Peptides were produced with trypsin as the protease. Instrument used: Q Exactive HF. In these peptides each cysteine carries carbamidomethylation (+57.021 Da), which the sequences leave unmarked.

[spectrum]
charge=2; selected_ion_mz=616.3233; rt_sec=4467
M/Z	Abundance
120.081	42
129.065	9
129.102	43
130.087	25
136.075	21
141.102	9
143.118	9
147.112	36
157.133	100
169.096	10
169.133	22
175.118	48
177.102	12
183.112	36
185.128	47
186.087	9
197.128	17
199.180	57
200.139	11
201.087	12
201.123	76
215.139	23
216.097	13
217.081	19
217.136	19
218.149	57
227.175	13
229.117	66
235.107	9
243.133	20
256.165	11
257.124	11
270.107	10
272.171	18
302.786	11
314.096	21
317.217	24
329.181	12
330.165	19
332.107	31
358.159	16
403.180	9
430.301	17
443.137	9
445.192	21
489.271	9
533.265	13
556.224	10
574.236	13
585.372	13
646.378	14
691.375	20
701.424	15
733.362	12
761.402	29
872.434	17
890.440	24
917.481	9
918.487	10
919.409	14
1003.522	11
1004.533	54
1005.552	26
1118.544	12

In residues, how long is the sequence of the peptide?
It contains 11 residues.

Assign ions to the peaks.
y1 = 147.11, y2 = 218.15, y3 = 317.22, y4 = 430.30, y6 = 646.38, y7 = 761.40, y8 = 890.44, y9 = 1003.52, y10 = 1118.54, b2 = 229.12, y1-H2O = 129.10, y1-NH3 = 130.09, y2-H2O = 200.14, y8-H2O = 872.43, a2 = 201.12, int EDS-H2O = 314.10, int SEL = 330.17, int EDS = 332.11, int DLE = 358.16, int LEDS = 445.19

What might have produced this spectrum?
LDLEDSELVAK [confident]

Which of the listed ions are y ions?
y1, y2, y3, y4, y6, y7, y8, y9 and y10.

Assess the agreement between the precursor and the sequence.
The calculated m/z is 616.3245, so the error is -1.9 ppm.